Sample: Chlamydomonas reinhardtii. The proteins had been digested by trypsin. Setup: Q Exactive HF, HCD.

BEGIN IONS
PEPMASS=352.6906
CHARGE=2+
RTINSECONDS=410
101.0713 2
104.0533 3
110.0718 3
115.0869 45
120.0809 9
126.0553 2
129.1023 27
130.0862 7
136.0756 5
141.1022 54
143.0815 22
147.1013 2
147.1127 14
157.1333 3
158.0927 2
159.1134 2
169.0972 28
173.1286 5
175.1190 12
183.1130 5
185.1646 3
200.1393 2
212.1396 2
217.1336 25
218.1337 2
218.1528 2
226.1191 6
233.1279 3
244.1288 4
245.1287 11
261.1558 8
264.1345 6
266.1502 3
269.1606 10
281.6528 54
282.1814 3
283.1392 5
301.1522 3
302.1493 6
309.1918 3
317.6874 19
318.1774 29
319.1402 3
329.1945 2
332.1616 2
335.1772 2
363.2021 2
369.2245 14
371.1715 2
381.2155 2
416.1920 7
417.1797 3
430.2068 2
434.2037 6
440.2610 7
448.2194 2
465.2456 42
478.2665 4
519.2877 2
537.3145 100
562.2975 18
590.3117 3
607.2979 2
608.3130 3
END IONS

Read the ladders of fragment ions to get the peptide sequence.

The precursor, m/z 352.6906 with charge state 2+, has neutral mass 703.367 Da.

For the y series, read from the C-terminus and start from water plus a proton (19.018):
y1 147.1127: +128.0949 = K
y2 261.1558: +114.0431 = N
y3 318.1774: +57.0216 = G
y4 465.2456: +147.0682 = F
y5 562.2975: +97.0519 = P
Step from the final y ion to the whole peptide (MH+): 142.08 = a gap consistent with A + A

Combined: [gap 142.08]PFGNK. These steps give only the mass of each gap.

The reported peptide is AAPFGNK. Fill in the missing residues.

142.08: AA, 142.074 by calculation
Its calculated mass is 703.365 Da, and the precursor gives 703.367.

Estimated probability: 0.98
Assignments:
a2 115.09
immonium F 120.08
y1-H2O 129.10
y1-NH3 130.09
b2 143.08
y1 147.11
a3 212.14
y4^2 233.13
y2-NH3 244.13
y2 261.16
y5^2 281.65
y3-NH3 301.15
internal-PFG 302.15
y3 318.18
internal-FGN 319.14
internal-PFGN 416.19
y4-NH3 448.22
y4 465.25
y5 562.30